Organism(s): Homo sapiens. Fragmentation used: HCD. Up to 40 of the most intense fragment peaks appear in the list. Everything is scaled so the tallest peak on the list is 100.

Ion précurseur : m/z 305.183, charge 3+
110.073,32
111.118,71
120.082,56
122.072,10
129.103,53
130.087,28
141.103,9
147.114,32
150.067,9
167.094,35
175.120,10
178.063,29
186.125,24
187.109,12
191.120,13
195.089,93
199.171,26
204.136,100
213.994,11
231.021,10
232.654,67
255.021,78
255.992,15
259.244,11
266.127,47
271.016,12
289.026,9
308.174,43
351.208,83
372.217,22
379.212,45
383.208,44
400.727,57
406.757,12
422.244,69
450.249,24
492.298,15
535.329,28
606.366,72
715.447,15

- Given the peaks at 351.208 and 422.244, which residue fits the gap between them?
  Observed difference: 71.036. Matching residue: alanine (A). Residue mass: 71.037.

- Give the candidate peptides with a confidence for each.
  LGHAIAFGK (very strong, 99%)

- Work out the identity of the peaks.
  y1 +K	147.114
y2 +G	204.136
y3 +F	351.208
y4 +A	422.244
y5 +I	535.329
y6 +A	606.366
y7++ +H	372.217
y8++ +G	400.727
b3 +LGH	308.174
b4 +A	379.212
b5 +I	492.298
y1-H2O	129.103
y1-NH3	130.087
y2-H2O	186.125
y2-NH3	187.109
int. GH-CO	167.094
int. GH	195.089
int. GHA	266.127
imm. H	110.073
imm. F	120.082